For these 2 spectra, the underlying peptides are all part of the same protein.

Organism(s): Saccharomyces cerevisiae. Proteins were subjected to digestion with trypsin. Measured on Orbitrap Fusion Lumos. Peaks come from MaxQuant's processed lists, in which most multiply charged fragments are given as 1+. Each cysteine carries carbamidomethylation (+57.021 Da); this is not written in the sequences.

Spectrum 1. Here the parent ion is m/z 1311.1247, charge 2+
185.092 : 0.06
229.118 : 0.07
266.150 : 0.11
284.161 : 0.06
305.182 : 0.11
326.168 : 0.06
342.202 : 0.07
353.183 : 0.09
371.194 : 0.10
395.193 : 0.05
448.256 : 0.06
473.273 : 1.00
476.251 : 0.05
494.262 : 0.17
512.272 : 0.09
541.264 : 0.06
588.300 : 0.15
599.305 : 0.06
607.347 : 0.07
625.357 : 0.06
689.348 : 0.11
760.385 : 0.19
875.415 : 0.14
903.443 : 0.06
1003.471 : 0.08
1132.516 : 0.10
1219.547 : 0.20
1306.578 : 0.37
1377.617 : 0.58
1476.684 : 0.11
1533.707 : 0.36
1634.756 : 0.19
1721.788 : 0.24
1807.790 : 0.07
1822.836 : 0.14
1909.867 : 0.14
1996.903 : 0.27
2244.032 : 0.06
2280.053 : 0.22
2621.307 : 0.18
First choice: IDLPSVSSTSTGVASSEQDATDPASAK (confidence 0.99)
Fragment annotation: 473.273 (y5) | 1377.617 (y14) | 1306.578 (y13) | 1533.707 (y16) | 1996.903 (y21) | 1721.788 (y18) | 2280.053 (y24) | 1219.547 (y12) | 760.385 (y8) | 1634.756 (y17) | 588.300 (y6) | 1822.836 (y19) | 1909.867 (y20) | 875.415 (y9) | 1476.684 (y15) | 305.182 (y3) | 689.348 (y7) | 266.150 (internal PSV-H2O) | 1132.516 (y11) | 371.194 (internal PSVS) | 1003.471 (y10) | 229.118 (b2) | 342.202 (b3) | 607.347 (b6-H2O) | 284.161 (internal PSV) | 185.092 (internal PS) | 625.357 (b6)

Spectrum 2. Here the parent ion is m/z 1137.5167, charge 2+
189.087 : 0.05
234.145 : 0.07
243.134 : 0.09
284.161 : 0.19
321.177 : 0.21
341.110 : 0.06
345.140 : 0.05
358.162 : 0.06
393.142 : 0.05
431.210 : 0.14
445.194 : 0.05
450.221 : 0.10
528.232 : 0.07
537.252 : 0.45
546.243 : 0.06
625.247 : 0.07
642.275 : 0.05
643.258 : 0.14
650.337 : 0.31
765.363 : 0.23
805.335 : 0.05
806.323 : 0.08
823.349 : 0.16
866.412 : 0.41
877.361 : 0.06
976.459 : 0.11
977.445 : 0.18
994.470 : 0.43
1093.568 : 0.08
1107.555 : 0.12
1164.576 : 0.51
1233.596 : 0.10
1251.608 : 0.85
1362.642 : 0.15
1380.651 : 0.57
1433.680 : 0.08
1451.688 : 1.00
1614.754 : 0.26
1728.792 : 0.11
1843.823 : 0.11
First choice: TSLEDNYAESGIQTDLSESSK (confidence 0.99)
Fragment annotation: 1451.688 (y14) | 1251.608 (y12) | 1380.651 (y13) | 1164.576 (y11) | 537.252 (y5) | 994.470 (y9) | 866.412 (y8) | 650.337 (y6) | 1614.754 (y15) | 765.363 (y7) | 321.177 (y3) | 284.161 (b3-H2O) | 977.445 (y9-NH3) | 823.349 (b7) | 1362.642 (y13-H2O) | 643.258 (b6-NH3) | 431.210 (b4) | 1107.555 (y10) | 1843.823 (y17) | 1728.792 (y16) | 976.459 (y9-H2O) | 1233.596 (y12-H2O) | 450.221 (y4) | 243.134 (internal LE) | 1433.680 (y14-H2O) | 806.323 (b7-NH3) | 234.145 (y2) | 528.232 (b5-H2O) | 358.162 (internal LED) | 877.361 (b8-NH3) | 546.243 (b5) | 445.194 (internal SLED) | 642.275 (b6-H2O) | 189.087 (b2) | 345.140 (internal QTD) | 805.335 (b7-H2O) | 393.142 (internal DNY)

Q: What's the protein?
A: Nucleoporin NUP159 (NUP159, P40477).

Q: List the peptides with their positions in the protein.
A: IDLPSVSSTSTGVASSEQDATDPASAK (476-502), TSLEDNYAESGIQTDLSESSK (1111-1131).

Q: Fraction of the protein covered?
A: Covered: 48 of 1460 residues = 3%.